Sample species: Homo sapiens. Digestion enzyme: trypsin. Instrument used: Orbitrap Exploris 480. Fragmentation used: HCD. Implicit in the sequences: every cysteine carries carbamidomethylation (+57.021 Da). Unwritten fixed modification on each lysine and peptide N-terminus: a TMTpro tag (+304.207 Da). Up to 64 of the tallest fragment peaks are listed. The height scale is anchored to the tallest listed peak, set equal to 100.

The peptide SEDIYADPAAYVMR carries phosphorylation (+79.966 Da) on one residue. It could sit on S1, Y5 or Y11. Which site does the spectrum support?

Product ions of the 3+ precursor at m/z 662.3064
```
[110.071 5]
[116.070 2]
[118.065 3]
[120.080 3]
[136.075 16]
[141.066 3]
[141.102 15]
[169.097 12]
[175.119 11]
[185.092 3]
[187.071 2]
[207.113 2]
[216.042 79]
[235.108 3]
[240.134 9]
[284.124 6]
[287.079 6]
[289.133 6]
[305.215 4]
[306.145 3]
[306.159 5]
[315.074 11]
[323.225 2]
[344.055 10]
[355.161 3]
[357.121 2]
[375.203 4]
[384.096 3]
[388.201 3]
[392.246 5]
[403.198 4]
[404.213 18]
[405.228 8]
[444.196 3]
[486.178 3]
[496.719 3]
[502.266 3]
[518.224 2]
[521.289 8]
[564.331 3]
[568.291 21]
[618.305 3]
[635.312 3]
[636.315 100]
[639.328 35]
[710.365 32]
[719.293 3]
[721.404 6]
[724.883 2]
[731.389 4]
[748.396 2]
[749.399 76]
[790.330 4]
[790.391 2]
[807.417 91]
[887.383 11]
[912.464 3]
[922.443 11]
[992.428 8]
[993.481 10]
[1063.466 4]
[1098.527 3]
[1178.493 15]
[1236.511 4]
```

The site that agrees with b2 at 521.289, b3 at 636.315 and b4 at 749.399 is Y5 and not S1. For y5 at 639.328, y6 at 710.365 and y7 at 807.417, Y5 gives a match and placement on Y11 gives none. The site is Y5, that is, SEDIY(ph)ADPAAYVMR.

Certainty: very high
Interpreted peaks: 136.075 (imm Y), 141.102 (internal-PA-CO), 169.097 (internal-PA), 175.119 (y1), 187.071 (internal-AD), 207.113 (internal-AY-CO), 216.042 (imm Y(ph)), 235.108 (internal-AY), 240.134 (internal-PAA), 284.124 (internal-ADP), 287.079 (internal-Y(ph)A-CO), 289.133 (y2-NH3), 305.215 (tag ion), 306.145 (internal-AAY), 306.159 (y2), 315.074 (internal-Y(ph)A), 355.161 (internal-ADPA), 357.121 (internal-IY(ph)), 388.201 (y3-NH3), 392.246 (b1), 403.198 (internal-PAAY), 404.213 (y7++), 405.228 (y3), 502.266 (internal-PAAYV), 521.289 (b2), 568.291 (y4), 618.305 (b3-H2O), 636.315 (b3), 639.328 (y5), 710.365 (y6), 721.404 (a4), 731.389 (b4-H2O), 749.399 (b4), 790.391 (y7-NH3), 807.417 (y7), 922.443 (y8), 992.428 (b5), 993.481 (y9), 1063.466 (b6), 1178.493 (b7), 1236.511 (y10)